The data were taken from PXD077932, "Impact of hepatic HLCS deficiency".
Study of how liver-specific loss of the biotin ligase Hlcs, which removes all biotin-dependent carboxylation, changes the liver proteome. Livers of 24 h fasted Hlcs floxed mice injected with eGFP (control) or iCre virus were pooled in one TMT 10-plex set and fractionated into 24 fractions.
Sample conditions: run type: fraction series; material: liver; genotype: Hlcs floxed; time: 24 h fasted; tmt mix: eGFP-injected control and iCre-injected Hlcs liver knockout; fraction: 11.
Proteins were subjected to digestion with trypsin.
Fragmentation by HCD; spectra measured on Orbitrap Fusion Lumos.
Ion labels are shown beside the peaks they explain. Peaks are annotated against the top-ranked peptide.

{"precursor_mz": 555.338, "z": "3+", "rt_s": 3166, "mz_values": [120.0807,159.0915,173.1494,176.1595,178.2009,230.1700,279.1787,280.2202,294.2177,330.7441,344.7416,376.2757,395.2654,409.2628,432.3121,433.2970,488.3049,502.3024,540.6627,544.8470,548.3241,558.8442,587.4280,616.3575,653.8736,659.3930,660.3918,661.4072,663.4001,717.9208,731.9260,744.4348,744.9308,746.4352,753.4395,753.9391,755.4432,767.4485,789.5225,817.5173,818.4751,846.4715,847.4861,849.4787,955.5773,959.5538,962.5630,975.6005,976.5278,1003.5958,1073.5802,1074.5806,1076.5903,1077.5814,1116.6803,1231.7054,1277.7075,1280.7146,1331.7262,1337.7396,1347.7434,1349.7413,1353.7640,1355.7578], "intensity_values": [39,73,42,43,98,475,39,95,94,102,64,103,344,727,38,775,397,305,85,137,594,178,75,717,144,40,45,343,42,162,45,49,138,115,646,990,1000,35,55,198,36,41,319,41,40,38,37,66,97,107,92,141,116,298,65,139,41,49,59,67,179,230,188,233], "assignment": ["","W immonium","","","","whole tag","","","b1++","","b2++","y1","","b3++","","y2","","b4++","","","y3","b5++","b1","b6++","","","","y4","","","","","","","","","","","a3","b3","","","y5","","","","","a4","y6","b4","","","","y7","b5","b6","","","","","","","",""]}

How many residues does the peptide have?
A total of 8 residues.

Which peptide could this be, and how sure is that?
[+229.1629]-K[+229.1629]TEWLDGK[+229.1629] (near certain, 99%)

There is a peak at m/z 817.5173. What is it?
m/z 817.5173: b3, the first 3 residues (KTE), charge 1+.